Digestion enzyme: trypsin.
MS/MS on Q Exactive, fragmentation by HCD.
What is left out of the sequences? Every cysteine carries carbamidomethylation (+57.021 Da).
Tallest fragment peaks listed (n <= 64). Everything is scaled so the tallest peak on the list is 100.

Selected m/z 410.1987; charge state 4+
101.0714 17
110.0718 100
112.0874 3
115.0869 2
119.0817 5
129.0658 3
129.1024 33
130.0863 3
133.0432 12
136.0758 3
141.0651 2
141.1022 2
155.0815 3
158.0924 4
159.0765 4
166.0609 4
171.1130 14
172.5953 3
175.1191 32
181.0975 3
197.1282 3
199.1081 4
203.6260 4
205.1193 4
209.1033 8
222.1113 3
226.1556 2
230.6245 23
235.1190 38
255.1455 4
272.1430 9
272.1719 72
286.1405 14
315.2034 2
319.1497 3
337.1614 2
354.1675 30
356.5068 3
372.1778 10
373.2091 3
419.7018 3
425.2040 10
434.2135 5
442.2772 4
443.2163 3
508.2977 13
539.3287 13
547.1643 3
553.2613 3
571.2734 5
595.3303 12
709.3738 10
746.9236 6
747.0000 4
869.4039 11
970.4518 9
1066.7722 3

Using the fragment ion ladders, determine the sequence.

Charge 4+ and m/z 410.1987 put the neutral mass of the precursor at 1636.766 Da.

In the y series, reading runs from the C-terminus and begins at water plus a proton (19.018):
y1 175.1191: +156.1013 = R
y2 272.1719: +97.0528 = P
y4 508.2977: +236.1258 = possibly H + V (order not shown)
y5 595.3303: +87.0326 = S
y6 709.3738: +114.0435 = N
y7 869.4039: +160.0301 = C(+57.02)
y8 970.4518: +101.0479 = T
MH+ minus the last y ion: 667.32 = an unassigned stretch

In the b series, reading runs from the N-terminus and begins at a proton (1.007):
b2 235.1190: +234.1117 = possibly A + Y, or F + S, or H + P (order not shown)
b3 372.1778: +137.0588 = H
b4 443.2163: +71.0385 = A
b5 571.2734: +128.0571 = Q

The complement of y 970.4518 lies 97.06 from b 571.2734: P

Partial sequence: [234.1117]HAQPTCNS[236.1258]PR.

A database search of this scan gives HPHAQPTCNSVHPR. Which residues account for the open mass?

HP weighs 234.112, for the gap of 234.1117.
VH weighs 236.127, for the gap of 236.1258.
Peptide mass: 1636.764 Da (calculated).

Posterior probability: 99%
Ions assigned: {"y1": 175.1191, "y2": 272.1719, "y3 2+": 205.1193, "y4": 508.2977, "y5": 595.3303, "y6": 709.3738, "y7": 869.4039, "y8": 970.4518, "y9 3+": 356.5068, "b2": 235.1190, "b3": 372.1778, "b4": 443.2163, "b4 2+": 222.1113, "b5": 571.2734, "b5 2+": 286.1405, "y1-NH3": 158.0924, "y2-NH3": 255.1455, "b3-H2O": 354.1675, "b4-H2O": 425.2040, "b5-H2O": 553.2613, "internal-PT-CO": 171.1130, "internal-PT-H2O": 181.0975, "internal-PT": 199.1081, "internal-HA": 209.1033, "internal-HAQ": 337.1614, "internal-PHAQ": 434.2135, "Imm-Q": 101.0714, "Imm-H": 110.0718, "Imm-R-NH3": 112.0874, "Imm-C(cam)": 133.0432}